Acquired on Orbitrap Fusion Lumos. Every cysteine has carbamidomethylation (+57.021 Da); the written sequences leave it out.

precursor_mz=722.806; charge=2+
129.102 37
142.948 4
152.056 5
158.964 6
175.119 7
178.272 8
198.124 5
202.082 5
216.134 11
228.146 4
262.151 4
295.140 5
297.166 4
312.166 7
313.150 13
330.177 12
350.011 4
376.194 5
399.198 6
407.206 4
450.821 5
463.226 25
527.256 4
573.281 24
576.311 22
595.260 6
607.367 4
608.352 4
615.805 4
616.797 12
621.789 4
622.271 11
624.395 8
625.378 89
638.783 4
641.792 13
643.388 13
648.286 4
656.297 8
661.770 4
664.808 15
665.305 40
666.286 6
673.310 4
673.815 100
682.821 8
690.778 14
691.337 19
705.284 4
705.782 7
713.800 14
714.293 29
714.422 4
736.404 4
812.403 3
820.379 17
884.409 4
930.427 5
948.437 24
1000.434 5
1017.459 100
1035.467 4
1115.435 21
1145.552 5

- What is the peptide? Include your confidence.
  NSKS[Phospho]QEDISNSR
Confidence in the match: confident, 99%

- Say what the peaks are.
  673.82 prec-H3PO4++, 1017.46 y9-H3PO4, 714.29 prec-NH3++, 463.23 y4, 573.28 y10-H3PO4++, 948.44 y8, 576.31 y5, 1115.44 y9, 691.34 y6, 820.38 y7, 713.80 prec-H2O++, 313.15 b3-NH3, 330.18 b3, 616.80 y11-H3PO4++, 622.27 y10++, 216.13 internal SK, 656.30 b6-H3PO4, 312.17 b3-H2O, 175.12 y1, 399.20 b4-H3PO4, 930.43 y8-H2O, 198.12 internal SK-H2O, 202.08 b2, 1145.55 y10-H3PO4, 376.19 y3, 884.41 b8-H3PO4, 262.15 y2, 527.26 b5-H3PO4